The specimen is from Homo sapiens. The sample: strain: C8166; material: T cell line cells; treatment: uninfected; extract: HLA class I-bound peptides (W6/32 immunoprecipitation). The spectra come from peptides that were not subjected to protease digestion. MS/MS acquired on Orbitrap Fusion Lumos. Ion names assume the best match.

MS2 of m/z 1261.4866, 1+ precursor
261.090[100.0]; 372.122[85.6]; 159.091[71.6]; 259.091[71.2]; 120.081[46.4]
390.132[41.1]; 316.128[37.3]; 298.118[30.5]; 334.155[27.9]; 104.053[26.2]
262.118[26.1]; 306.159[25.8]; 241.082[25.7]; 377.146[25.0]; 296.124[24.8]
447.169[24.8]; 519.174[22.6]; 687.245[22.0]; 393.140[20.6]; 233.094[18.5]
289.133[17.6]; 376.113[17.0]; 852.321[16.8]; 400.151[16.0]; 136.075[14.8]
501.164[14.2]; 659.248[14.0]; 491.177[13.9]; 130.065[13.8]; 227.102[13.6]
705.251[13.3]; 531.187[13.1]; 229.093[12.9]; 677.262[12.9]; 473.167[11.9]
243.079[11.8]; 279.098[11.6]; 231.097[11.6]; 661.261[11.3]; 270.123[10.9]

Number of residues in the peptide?
9 amino acid residues.

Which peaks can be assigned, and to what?
296.12 is y2 +NY; 259.09 is b2 +EE; 390.13 is b3 +M; 519.17 is b4 +E; 705.25 is b5 +W; 852.32 is b6 +F; 501.16 is b4-H2O; 687.25 is b5-H2O; 231.10 is a2; 491.18 is a4; 677.26 is a5; 447.17 is internal MEW; 104.05 is M immonium; 120.08 is F immonium; 136.08 is Y immonium; 159.09 is W immonium

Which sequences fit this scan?
* EEMEWFNNY (99%)

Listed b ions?
b2, b3, b4, b5 and b6.

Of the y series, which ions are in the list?
y2.